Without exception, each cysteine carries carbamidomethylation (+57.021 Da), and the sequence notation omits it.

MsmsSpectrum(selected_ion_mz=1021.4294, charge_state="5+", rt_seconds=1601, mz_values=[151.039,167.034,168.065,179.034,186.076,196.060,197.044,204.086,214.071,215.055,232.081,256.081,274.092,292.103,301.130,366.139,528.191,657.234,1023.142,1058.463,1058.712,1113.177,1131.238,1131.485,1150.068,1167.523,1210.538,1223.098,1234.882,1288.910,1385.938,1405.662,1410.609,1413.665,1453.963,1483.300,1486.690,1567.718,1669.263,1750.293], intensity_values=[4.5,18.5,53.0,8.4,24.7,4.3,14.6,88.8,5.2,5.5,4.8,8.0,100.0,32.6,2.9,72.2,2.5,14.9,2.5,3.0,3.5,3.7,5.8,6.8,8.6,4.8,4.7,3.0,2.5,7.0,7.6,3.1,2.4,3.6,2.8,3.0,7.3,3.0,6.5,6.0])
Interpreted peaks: no assignments
Ranking: none found
Precursor neutral mass: 5102.111 Da

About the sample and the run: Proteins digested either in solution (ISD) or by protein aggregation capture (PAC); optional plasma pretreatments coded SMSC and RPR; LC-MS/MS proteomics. The proteins had been digested by trypsin. Peptides were fragmented with HCD.